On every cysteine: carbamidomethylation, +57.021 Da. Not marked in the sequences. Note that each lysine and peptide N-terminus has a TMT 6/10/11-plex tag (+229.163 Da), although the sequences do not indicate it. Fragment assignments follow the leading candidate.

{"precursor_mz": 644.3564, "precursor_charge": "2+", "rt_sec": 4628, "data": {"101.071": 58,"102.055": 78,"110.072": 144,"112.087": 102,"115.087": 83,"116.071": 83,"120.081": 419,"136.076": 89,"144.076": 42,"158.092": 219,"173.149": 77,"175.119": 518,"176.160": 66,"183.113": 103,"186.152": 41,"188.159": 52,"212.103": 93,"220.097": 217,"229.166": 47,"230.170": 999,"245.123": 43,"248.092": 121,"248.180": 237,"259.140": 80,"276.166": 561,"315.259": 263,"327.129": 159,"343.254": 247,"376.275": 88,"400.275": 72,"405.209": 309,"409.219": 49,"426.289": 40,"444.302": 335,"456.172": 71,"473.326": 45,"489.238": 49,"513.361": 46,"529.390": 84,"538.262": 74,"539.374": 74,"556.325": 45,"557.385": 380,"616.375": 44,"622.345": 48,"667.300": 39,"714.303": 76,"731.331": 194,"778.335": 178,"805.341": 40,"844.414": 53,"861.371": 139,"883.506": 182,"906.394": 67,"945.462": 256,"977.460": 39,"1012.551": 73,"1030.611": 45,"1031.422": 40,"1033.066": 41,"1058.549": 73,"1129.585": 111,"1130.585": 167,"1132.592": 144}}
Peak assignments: 230.170 (cleaved tag), 276.166 (y2), 175.119 (y1), 557.385 (b3), 444.302 (b2), 405.209 (y3), 315.259 (a1), 945.462 (y8), 343.254 (b1), 158.092 (y1-17), 731.331 (y6), 883.506 (b6), 327.129 (int(PND)), 112.087 (imm. R-17), 212.103 (int(PN)), 529.390 (a3), 259.140 (y2-17), 102.055 (imm. E), 714.303 (y6-17), 539.374 (b3-18), 1012.551 (b7), 456.172 (int(PNDE)), 844.414 (y7), 426.289 (b2-18)
Candidates, best first:
* ITLPNDETR 0.99
Modifications: only the fixed ones | Calculated monoisotopic mass: 1286.7033 Da | Error: -3.9 ppm | Cleavages seen: 6 of 8 | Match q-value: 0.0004 | Residues the ladder does not order: P4-D6

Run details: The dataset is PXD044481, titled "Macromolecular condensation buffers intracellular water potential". The sample was prepared from Mus musculus. Conditions of this sample: material: primary lung fibroblasts; tmt channels: control, hypoosmotic, hyperosmotic, low temperature, high temperature (duplicates) mixed in one run. The proteins underwent trypsin digestion. Note that the data were acquired on Q Exactive with HCD fragmentation.